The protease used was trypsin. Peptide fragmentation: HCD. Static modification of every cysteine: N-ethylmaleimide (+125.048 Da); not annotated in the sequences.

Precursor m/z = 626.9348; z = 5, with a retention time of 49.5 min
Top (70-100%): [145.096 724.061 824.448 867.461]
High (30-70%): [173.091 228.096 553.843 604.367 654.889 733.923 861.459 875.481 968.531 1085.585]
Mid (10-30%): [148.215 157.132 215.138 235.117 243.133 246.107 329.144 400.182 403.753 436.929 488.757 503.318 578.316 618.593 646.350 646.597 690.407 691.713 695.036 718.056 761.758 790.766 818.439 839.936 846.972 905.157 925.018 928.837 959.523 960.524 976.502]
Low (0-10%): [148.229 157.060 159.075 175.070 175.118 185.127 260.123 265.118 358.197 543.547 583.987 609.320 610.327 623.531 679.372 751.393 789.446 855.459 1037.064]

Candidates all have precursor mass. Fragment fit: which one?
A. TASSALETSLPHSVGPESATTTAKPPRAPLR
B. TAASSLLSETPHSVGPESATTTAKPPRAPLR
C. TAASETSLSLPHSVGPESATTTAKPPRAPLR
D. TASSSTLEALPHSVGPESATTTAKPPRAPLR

Result: A, TASSALETSLPHSVGPESATTTAKPPRAPLR.

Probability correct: 99%
Identified fragments: y1 +R 175.118, y7^2 403.753, y9^2 +AK 503.318, y10^2 +T 553.843, y11^2 +T 604.367, y12^2 +T 654.889, y12^3 436.929, y13^2 +A 690.407, y14^2 +S 733.923, y16^2 +PE 846.972, y17^2 +G 875.481, y17^3 583.987, y18^2 +V 925.018, y19^2 +S 968.531, y20^2 +H 1037.064, y20^3 691.713, y21^2 +P 1085.585, y21^3 724.061, y22^3 +L 761.758, y23^3 +S 790.766, y24^3 +T 824.448, y25^3 +E 867.461, y26^3 +L 905.157, y27^3 +A 928.837, b2 +TA 173.091, b3 +S 260.123, y15-18^2 789.446, y19-18^2 959.523, b4-18 329.144, b5-18 400.182, a2 145.096, p-17^5 623.531, SS-18 internal 157.060, AL-28 internal 157.132, AS internal 159.075, SS internal 175.070, AL internal 185.127, LE-28 internal 215.138, ASS-18 internal 228.096, PH internal 235.117, LE internal 243.133, ASS internal 246.107